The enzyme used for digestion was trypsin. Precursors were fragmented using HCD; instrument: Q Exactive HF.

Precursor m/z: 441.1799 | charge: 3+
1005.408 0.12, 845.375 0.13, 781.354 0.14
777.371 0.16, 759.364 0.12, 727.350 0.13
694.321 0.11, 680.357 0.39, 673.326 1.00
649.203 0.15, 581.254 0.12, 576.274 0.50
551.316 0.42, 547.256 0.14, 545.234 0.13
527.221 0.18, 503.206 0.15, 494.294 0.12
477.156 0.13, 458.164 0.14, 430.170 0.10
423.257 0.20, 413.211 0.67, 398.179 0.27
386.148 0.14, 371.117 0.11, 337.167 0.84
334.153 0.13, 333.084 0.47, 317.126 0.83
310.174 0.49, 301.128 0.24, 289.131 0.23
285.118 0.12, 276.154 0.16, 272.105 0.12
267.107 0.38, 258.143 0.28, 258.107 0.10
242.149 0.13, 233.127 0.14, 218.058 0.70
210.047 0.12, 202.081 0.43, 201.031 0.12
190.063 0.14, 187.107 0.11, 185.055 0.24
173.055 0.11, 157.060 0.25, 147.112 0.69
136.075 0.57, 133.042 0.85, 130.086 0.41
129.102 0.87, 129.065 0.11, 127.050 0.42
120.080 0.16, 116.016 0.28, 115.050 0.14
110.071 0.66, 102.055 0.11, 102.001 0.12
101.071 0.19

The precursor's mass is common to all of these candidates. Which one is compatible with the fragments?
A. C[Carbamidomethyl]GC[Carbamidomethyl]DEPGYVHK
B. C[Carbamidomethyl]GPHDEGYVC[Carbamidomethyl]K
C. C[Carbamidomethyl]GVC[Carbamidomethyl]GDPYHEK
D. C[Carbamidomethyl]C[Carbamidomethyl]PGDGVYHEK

C
b and y ions matched to peaks: 3 for A, 3 for B, 14 for C and 5 for D.

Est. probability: 0.99
Assigned peaks: [(102.06, "immonium E"), (110.07, "immonium H"), (129.10, "y1-18"), (130.09, "y1-17"), (133.04, "a1"), (136.08, "immonium Y"), (147.11, "y1"), (173.06, "int GD"), (190.06, "a2"), (218.06, "b2"), (258.14, "y2-18"), (267.11, "int HE"), (276.15, "y2"), (289.13, "a3"), (301.13, "int YH"), (317.13, "b3"), (333.08, "int C[Carbamidomethyl]GD"), (337.17, "y5^2"), (398.18, "int PYH"), (413.21, "y3"), (430.17, "int YHE"), (477.16, "b4"), (503.21, "y8^2"), (527.22, "int PYHE"), (576.27, "y4"), (581.25, "y10^2"), (649.20, "b6"), (673.33, "y5"), (845.38, "y7"), (1005.41, "y8")]